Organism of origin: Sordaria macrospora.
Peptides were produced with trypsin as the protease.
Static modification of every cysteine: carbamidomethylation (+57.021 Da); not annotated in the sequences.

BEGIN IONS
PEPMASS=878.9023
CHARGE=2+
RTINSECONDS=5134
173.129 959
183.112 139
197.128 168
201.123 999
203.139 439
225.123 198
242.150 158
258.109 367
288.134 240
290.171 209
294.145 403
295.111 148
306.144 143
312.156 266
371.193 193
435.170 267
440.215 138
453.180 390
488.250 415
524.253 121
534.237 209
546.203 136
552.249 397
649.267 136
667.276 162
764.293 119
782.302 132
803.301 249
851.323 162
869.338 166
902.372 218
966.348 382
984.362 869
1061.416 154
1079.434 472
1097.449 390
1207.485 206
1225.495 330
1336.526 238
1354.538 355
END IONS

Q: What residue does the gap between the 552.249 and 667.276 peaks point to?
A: A gap of 115.027 fits aspartate (D), residue mass 115.027.

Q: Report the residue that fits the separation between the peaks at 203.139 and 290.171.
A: Difference 87.032, in line with serine (S) (residue mass 87.032).

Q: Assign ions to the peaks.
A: y2 +LA = 203.14, y3 +S = 290.17, b3 +GTF = 306.14, b4 +M[+15.9949] = 453.18, b5 +V = 552.25, b6 +D = 667.28, b7 +D = 782.30, b8 +S = 869.34, b9 +D = 984.36, b10 +L = 1097.45, b11 +Q = 1225.50, b12 +E = 1354.54, b3-H2O = 288.13, b4-H2O = 435.17, b5-CH4SO = 488.25, b5-H2O = 534.24, b6-H2O = 649.27, b7-H2O = 764.29, b8-H2O = 851.32, b9-H2O = 966.35, b10-H2O = 1079.43, b11-H2O = 1207.49, b12-H2O = 1336.53, a5 = 524.25, internal IS-CO = 173.13, internal IS-H2O = 183.11, internal IS = 201.12, internal LQ = 242.15, internal QE = 258.11, internal FM[+15.9949] = 295.11, internal LQE = 371.19

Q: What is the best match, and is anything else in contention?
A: GTFM[+15.9949]VDDSDLQEISLA
Match confidence: firm, 99%

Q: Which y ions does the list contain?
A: y2 and y3.

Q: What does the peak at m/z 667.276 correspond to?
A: Peak at m/z 667.276, assigned b6: the first 6 residues (GTFMVD), charge 1+.